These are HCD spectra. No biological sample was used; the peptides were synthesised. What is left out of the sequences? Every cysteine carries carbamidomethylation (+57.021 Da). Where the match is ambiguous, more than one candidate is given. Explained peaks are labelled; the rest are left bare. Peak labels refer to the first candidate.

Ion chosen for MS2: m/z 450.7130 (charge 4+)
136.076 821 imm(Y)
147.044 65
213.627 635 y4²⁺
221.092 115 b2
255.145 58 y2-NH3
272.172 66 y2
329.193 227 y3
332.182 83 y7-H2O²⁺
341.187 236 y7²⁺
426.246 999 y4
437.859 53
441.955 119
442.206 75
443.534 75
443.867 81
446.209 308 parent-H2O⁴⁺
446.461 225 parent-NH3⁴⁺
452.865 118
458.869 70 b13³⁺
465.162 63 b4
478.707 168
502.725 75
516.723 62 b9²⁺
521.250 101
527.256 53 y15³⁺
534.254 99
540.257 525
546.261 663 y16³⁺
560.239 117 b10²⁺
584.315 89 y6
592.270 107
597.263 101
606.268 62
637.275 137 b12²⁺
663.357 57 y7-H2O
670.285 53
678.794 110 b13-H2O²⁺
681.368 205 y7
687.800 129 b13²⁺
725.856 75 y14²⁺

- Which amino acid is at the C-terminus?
  It is arginine (R).

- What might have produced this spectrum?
  YGEDSQKSHSPGTPGPR 99%

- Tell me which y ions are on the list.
  y2, y3, y4, y6, y7, y14, y15 and y16.

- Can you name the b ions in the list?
  b2, b4, b9, b10, b12 and b13.

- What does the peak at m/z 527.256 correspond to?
  The identity of the m/z 527.256 peak is y15³⁺: the last 15 residues (EDSQKSHSPGTPGPR), charge 3+.

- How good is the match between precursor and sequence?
  With a calculated m/z of 450.7131, the error comes to -0.3 ppm.